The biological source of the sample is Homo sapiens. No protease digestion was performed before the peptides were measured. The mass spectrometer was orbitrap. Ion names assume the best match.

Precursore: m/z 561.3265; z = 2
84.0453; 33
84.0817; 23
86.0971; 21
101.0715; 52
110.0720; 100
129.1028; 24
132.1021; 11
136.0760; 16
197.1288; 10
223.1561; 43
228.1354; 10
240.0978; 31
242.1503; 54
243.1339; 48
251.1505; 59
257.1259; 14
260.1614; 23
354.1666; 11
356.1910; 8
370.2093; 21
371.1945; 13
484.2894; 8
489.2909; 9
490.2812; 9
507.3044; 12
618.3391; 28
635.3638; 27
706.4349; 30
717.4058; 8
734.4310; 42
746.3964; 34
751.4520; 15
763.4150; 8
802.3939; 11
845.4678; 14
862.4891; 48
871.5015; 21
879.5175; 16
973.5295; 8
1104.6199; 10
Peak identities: y1 at 132.1021 | y2 at 260.1614 | y7 at 871.5015 | b2 at 251.1505 | b4 at 507.3044 | b5 at 635.3638 | b6 at 734.4310 | b7 at 862.4891 | y2-H2O at 242.1503 | y2-NH3 at 243.1339 | y3-H2O at 370.2093 | y3-NH3 at 371.1945 | b4-H2O at 489.2909 | b4-NH3 at 490.2812 | b5-NH3 at 618.3391 | b6-NH3 at 717.4058 | b7-NH3 at 845.4678 | b8-NH3 at 973.5295 | a2 at 223.1561 | a6 at 706.4349 | QV internal at 228.1354 | QQ internal at 257.1259 | QQV internal at 356.1910 | KQQV internal at 484.2894 | Imm-Q-NH3 at 84.0453 | Imm-K-NH3 at 84.0817 | Imm-L/I at 86.0971 | Imm-Q at 101.0715 | Imm-H at 110.0720
Possible identities: {"HLKQQVQQL": 0.99}
Precursor error: +2.8 ppm
Explained intensity: 81%
Cleavages seen: 6 of 8
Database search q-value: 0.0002
Precursor neutral mass: 1120.638 Da
Order taken from the database: H1-L2, K3-Q4